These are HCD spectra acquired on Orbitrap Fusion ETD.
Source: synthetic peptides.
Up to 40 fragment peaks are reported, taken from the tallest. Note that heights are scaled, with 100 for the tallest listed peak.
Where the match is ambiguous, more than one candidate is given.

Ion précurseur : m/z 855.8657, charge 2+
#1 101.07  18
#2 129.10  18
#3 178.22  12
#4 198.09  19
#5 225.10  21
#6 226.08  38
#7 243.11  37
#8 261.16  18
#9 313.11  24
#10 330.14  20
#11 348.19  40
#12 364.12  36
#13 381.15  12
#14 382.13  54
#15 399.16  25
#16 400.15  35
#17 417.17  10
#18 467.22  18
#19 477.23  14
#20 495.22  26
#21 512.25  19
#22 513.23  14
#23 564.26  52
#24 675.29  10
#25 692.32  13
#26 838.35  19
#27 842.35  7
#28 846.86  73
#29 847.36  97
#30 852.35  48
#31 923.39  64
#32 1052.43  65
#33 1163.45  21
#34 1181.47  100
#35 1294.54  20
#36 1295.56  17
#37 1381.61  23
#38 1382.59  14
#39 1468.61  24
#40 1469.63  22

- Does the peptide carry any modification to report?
  Yes. The peptide carries the following: carbamidomethylation on C9.

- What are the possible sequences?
  QNSSIEEAC[Carbamidomethyl]QSESNK - 0.99

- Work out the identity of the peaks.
  101.07	a1
129.10	y1-H2O
225.10	b2-H2O
226.08	b2-NH3
243.11	b2
261.16	y2
313.11	b3-NH3
330.14	b3
348.19	y3
399.16	b4-H2O
400.15	b4-NH3
417.17	b4
477.23	y4
512.25	b5-H2O
513.23	b5-NH3
564.26	y5
675.29	y6-NH3
692.32	y6
842.35	b8-NH3
846.86	precursor-H2O^2+
847.36	precursor-NH3^2+
852.35	y7
923.39	y8
1052.43	y9
1163.45	y10-H2O
1181.47	y10
1294.54	y11
1295.56	y11 isotope
1381.61	y12
1382.59	y12 isotope
1468.61	y13
1469.63	y13 isotope